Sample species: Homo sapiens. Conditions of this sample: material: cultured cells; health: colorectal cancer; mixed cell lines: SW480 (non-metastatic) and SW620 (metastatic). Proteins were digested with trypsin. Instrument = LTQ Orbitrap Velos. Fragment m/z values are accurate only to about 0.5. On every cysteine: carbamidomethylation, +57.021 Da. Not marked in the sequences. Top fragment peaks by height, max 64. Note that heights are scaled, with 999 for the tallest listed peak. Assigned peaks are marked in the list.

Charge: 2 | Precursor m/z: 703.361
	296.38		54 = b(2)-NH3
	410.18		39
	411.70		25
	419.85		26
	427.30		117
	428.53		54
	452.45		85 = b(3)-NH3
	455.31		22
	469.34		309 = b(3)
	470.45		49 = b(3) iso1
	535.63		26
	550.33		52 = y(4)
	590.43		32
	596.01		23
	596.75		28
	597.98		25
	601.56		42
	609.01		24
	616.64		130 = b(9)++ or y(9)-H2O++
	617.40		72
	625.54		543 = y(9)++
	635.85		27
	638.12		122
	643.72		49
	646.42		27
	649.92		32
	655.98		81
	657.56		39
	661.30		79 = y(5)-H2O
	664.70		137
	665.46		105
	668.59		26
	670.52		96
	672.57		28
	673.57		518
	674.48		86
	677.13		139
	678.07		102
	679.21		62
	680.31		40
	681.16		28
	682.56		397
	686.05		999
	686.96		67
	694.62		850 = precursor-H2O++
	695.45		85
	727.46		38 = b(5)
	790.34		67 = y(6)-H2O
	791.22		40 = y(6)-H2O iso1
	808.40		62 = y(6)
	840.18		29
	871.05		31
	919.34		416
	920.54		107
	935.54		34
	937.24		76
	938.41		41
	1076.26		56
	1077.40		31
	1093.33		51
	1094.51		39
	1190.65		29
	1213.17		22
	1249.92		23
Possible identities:
- RRREEEMMIR | confident, 99%
Mods: none | Formula: C55H100N22O17S2 | Monoisotopic mass: 1404.7078 Da | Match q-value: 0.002 | Source protein: Splicing factor, proline- and glutamine-rich (SFPQ, P23246) | Protein positions: 572-581 | Organism: Homo sapiens